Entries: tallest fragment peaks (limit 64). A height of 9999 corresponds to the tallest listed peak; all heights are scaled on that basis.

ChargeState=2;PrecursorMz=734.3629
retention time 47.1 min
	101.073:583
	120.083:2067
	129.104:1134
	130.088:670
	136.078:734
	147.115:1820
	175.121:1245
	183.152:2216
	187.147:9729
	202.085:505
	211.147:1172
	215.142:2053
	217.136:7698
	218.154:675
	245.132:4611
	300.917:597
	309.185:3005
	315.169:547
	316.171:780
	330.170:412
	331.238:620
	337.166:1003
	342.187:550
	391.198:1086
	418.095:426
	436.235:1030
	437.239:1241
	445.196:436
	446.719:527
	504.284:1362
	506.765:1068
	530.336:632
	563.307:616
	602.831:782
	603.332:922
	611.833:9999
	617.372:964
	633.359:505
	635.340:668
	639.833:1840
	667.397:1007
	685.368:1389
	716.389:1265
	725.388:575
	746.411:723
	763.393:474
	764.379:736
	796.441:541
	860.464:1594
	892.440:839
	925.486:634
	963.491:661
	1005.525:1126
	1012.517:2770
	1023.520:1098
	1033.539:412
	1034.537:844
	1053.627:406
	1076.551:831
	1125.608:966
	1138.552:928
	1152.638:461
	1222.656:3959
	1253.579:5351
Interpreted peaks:
  136.078 immonium Y
  175.121 y1
  187.147 a2
  215.142 b2
  330.170 b3
  391.198 y3
  445.196 b4
  504.284 y4
  617.372 y5
  746.411 y6
  860.464 y7
  1023.520 y8
  1138.552 y9
  1253.579 y10
Best hit: TIDDYNEILTDR
Match probability: 0.99
Modifications: none
Theoretical neutral mass: 1466.6889 Da
Mass error: +15.2 ppm
Intensity explained: 28%
Bonds covered: 9 of 11
Stretches of unproven order: T1-I2, T10-D11

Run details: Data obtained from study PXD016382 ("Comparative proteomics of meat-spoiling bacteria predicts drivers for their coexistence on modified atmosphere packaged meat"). Enzymatic digestion was performed using trypsin. Instrument: Q Exactive HF-X; fragmentation: HCD.